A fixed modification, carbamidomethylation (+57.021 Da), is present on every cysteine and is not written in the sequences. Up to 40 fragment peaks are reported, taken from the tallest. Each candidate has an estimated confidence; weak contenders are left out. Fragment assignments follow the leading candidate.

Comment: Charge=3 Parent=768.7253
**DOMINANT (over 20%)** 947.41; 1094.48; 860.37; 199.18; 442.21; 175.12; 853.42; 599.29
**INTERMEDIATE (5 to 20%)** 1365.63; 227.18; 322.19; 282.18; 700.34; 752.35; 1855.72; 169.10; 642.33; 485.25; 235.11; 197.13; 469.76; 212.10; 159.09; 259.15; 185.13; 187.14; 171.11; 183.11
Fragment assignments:
* 169.10 = internal PA
* 171.11 = internal VA
* 175.12 = y1
* 185.13 = internal AL
* 199.18 = a2
* 227.18 = b2
* 235.11 = internal FS
* 282.18 = internal LPA
* 322.19 = y2
* 442.21 = internal PALC
* 485.25 = y3
* 599.29 = y4
* 642.33 = internal PALCTV
* 700.34 = y5
* 860.37 = y6
* 947.41 = y7
* 1094.48 = y8
* 1365.63 = y11
Ranked matches: {"LLPALCTVAGTIFSCTNYFR": "99%"}
PTMs: only the fixed ones; Chemical formula: C104H162N26O29S2; Precursor error: +4.3 ppm; Cleavages seen: 10 of 19; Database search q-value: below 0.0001; Source protein: Choline/ethanolaminephosphotransferase 1 (Cept1, Q8BGS7); Position in protein: 248-267; Precursor neutral mass: 2303.154 Da; Order taken from the database: P3-A9, G10-I12

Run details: Source species: Mus musculus. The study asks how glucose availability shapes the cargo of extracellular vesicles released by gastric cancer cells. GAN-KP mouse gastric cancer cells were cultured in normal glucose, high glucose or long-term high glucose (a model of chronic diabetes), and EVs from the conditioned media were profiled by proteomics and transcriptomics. The sample: strain: GAN-KP gastric cancer cells; material: extracellular vesicles from conditioned medium. Protease for the digest: trypsin. Note that the instrument was Q Exactive.